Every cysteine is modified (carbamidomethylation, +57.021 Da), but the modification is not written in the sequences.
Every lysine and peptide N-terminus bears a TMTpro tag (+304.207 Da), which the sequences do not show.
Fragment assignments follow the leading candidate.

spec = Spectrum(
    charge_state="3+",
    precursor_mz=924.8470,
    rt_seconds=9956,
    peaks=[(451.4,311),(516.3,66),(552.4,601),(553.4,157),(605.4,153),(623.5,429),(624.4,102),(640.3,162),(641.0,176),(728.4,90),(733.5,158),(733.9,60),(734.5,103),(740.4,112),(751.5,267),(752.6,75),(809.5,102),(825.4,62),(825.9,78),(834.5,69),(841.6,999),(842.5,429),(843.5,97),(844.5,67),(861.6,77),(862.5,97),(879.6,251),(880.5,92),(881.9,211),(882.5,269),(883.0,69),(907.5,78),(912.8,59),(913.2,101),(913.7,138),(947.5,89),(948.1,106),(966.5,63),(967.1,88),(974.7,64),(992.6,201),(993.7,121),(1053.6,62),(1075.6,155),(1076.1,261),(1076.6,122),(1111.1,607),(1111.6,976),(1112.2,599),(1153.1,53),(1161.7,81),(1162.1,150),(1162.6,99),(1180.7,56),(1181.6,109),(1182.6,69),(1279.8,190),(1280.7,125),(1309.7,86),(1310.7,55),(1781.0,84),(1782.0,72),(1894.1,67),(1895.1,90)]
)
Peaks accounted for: y1 at 451.4, y2 at 552.4, y3 at 623.5, y4 at 751.5, y5 at 879.6, y6 at 992.6, y14²⁺ at 966.5, b3 at 728.4, b4 at 841.6, b7 at 1180.7, b8 at 1279.8, b11²⁺ at 834.5, b12 at 1781.0, b13 at 1894.1, b13²⁺ at 947.5, b15²⁺ at 1075.6, b16²⁺ at 1111.1, b17²⁺ at 1161.7, y3-H2O at 605.4, y5-NH3 at 862.5, y6-H2O at 974.7, b7-H2O at 1162.6, b11-H2O²⁺ at 825.4, b12-H2O²⁺ at 881.9, b9²⁺ or y4-H2O at 733.5, y2 13C at 553.4, y3 13C at 624.4, y4 13C at 752.6, b4 13C at 842.5, y5 13C at 880.5, y6 13C at 993.7, b8 13C at 1280.7, b12 13C at 1782.0, b13 13C at 1895.1
First choice: YM(ox)LLPNQVWDSIIQQATK
Reliability: 0.99
Monoisotopic mass: 2771.5177 Da | Matched intensity: 60% | Bonds covered: 11 of 17 | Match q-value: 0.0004 | Species: Homo sapiens | Precursor neutral mass: 2771.519 Da

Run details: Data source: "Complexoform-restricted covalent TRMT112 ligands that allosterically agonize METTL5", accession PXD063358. The biological source of the sample is Homo sapiens. Experimental condition: strain: Ramos; material: cells; extract: streptavidin enrichment of probe-labelled proteins (protein-directed ABPP); method: TMT multiplex, MS3, Orbitrap; multiplexed conditions: DMSO or competitors FWG-1A, FWG-1B, FWG-2A, FWG-2B (50 µM, 3 h) followed by alkyne probes FWG-3A, FWG-3B, FWG-4A, FWG-4B (10 µM, 1 h); fraction: 01. The digest was prepared with trypsin. Fragmentation type: CID. Expect fragment mass errors of up to 0.5 m/z.